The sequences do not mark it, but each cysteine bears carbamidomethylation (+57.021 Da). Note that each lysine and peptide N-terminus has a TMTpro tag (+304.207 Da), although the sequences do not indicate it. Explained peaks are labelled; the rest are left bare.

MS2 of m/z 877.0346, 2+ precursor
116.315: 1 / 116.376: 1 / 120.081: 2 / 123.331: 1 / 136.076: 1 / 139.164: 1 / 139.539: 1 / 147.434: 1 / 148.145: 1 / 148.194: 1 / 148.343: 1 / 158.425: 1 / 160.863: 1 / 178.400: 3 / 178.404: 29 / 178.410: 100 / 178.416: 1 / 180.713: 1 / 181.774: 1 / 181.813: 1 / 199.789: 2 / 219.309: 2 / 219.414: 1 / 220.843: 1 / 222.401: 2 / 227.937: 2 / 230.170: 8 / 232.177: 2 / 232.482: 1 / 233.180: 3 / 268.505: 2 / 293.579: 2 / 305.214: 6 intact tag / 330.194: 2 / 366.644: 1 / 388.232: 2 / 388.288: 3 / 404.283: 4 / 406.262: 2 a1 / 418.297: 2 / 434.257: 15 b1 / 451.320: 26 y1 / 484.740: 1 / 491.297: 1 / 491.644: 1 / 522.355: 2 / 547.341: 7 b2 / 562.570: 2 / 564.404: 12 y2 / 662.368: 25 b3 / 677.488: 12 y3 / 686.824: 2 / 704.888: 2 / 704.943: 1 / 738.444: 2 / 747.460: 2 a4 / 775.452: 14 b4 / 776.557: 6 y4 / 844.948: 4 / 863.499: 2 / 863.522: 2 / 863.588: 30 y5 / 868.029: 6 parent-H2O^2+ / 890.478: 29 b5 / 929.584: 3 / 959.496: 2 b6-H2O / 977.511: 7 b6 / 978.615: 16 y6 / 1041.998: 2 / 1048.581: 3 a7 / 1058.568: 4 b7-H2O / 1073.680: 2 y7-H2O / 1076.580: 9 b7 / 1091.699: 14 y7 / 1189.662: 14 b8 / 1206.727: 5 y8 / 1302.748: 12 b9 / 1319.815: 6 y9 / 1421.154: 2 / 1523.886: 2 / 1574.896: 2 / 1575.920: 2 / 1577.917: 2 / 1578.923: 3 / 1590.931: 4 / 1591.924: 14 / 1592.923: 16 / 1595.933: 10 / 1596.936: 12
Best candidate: ELDLN(deam)SVLLK
Confidence in the match: 99%
PTMs: deamidation on N5; Molecular formula: C67[13C]14H139N13[15N]4O24; Monoisotopic mass: 1752.0530 Da; Backbone bonds with an ion: 9 of 9; Protein match: Ribonuclease T2 (RNASET2, O00584); Residues: 144-153; Organism: Homo sapiens; Precursor neutral mass: 1752.055 Da

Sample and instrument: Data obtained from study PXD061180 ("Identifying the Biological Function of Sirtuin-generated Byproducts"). The analysed material came from Homo sapiens. Enzyme used for proteolysis: trypsin. Fragmentation: HCD; instrument: Orbitrap Fusion Lumos.